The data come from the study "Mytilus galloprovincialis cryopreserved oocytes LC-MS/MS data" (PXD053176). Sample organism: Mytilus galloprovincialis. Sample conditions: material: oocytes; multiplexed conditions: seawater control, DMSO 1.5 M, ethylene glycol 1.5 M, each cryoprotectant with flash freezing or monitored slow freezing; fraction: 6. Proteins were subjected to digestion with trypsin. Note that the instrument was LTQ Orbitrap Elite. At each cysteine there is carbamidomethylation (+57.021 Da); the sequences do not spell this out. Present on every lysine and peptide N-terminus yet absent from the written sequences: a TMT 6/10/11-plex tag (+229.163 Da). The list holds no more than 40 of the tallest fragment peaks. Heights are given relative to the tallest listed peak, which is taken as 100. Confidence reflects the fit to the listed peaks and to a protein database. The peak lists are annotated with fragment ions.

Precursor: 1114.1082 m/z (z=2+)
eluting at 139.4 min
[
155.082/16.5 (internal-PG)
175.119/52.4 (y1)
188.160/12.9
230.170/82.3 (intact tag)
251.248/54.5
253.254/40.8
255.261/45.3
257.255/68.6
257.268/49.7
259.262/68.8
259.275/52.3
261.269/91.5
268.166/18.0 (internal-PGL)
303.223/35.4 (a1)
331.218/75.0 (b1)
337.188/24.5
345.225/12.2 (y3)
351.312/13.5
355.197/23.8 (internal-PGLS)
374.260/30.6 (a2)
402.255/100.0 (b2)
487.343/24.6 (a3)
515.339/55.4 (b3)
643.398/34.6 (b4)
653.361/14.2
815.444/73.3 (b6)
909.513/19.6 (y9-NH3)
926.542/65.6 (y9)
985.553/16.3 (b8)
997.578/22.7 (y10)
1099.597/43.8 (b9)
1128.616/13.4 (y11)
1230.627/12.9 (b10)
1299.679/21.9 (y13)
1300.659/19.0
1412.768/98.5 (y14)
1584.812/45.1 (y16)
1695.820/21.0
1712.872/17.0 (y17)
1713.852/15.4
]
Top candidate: TALQGDLGNMAPGLSVQAVR
Conf.: 99%
Mods: only the fixed ones
Error: +1.1 ppm
Intensity explained: 63%
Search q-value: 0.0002
Source protein: Band 7 domain-containing protein (MGAL_10B043190, A0A8B6GGD0)
Position in protein: 150-169
Organism: Mytilus galloprovincialis
Neutral mass: 2226.202 Da
Residues the ladder does not order: G5-D6, P12-Q17, A18-V19